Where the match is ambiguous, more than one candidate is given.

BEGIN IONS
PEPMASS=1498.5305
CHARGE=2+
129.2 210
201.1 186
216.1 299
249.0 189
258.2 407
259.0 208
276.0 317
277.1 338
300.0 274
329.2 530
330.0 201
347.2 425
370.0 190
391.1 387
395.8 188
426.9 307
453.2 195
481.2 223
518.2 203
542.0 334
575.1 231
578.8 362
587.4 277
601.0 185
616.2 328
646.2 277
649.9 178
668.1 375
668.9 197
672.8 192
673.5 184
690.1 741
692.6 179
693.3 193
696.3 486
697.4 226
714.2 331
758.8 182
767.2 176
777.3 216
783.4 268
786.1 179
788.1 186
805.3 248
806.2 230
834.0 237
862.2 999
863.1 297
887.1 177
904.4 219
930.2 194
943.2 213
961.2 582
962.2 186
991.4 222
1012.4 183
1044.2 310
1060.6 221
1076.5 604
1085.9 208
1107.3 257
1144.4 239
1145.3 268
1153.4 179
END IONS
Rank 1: SQLDDHPES[+79.9663]DEENFVDVGDDS[+79.9663]DDEK (almost certain)
Modifications: phosphorylation on S9 and phosphorylation on S21
Theoretical neutral mass: 2995.0441 Da
Precursor mass error: +0.8 ppm
Intensity explained: 35%
Protein match: CCAAT/enhancer-binding protein zeta (Cebpz, P53569)
Location: 621-645
Observed mass: 2995.046 Da
Interpreted peaks: 276.0 [y2] | 391.1 [y3] | 788.1 [y6] | 216.1 [b2] | 329.2 [b3] | 696.3 [b6] | 258.2 [y2-H2O] | 575.1 [y5-H3PO4] | 690.1 [y6-H3PO4] | 805.3 [y7-H3PO4] | 943.2 [y8-NH3] | 961.2 [y9-H3PO4] | 1076.5 [y10-H3PO4] | 783.4 [y14-H3PO4++] | 904.4 [b8-H2O] | 991.4 [b9-H3PO4] | 697.4 [b6 isotope] | 962.2 [y9-H3PO4 isotope]

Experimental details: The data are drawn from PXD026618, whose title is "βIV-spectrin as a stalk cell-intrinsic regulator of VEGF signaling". The material is from Mus musculus. The sample: material: endothelial cells; extract: phosphopeptide enrichment, TiO2. The mass spectrometer used for acquisition was Orbitrap Fusion Lumos. MS2 resolution: low (0.5 m/z tolerance).